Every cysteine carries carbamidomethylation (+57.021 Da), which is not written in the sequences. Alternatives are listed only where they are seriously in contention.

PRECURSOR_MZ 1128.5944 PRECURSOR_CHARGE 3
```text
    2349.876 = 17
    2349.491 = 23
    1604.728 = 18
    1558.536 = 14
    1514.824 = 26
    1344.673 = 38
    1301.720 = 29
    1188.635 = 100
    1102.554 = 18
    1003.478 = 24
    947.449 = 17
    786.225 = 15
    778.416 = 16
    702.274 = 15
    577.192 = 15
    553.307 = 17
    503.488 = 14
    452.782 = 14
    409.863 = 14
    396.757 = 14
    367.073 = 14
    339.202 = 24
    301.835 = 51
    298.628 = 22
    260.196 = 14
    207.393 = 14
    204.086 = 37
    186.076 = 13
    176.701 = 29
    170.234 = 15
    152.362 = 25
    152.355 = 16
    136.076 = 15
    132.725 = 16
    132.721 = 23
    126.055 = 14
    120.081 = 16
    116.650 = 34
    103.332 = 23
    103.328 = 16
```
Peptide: AAVSDKTCAVVLEPIQGEGGVLPAELAYLQGAR at M+1 [low]
Neutral mass: 3382.761 Da (M+1 peak)
Labelled peaks: 1188.635 (y11) | 1344.673 (b13) | 1301.720 (y12) | 1514.824 (y15) | 339.202 (internal PIQ) | 1003.478 (b10) | 1102.554 (b11) | 778.416 (y7) | 136.076 (imm. Y)

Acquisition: Protease for the digest: trypsin. Instrument: Q Exactive HF.